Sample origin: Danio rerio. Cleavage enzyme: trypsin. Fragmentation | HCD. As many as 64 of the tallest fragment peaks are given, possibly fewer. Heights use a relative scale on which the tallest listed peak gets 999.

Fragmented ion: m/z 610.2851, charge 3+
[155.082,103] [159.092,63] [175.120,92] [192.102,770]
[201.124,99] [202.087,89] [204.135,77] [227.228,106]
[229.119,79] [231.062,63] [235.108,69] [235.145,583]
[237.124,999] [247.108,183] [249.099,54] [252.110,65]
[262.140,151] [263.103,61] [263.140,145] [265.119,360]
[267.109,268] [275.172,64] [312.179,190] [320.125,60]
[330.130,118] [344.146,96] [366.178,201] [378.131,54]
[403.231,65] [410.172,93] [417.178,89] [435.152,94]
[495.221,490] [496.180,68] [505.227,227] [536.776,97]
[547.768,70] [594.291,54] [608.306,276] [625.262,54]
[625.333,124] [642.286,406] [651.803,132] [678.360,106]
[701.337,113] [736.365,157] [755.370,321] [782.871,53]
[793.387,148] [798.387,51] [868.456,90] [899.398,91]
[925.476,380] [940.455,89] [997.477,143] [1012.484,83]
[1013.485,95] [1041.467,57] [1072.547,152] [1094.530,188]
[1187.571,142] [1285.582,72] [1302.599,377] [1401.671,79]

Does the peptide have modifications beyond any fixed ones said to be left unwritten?
No modifications to list.

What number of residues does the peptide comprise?
It has 15 residues.

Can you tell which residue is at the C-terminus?
Lysine (K)

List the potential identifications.
YTYVDDFGLLHNEDK
Probability correct: 99%

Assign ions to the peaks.
int DD (231.062) | int DF-CO (235.108) | int YV-CO (235.145) | a2 (237.124) | b2-H2O (247.108) | int HN (252.110) | y2 (262.140) | int DF (263.103) | int YV (263.140) | b2 (265.119) | int DFG (320.125) | int VDD (330.130) | int DDF (378.131) | b3-H2O (410.172) | int DDFG (435.152) | int HNED (496.180) | y4 (505.227) | y9(2+) (536.776) | y10(2+) (594.291) | y5-NH3 (625.262) | y11(2+) (651.803) | y12(2+) (701.337) | y6 (755.370) | y13(2+) (782.871) | y7 (868.456) | y8 (925.476) | y9 (1072.547) | b10 (1187.571) | y11-NH3 (1285.582) | y11 (1302.599) | y12 (1401.671)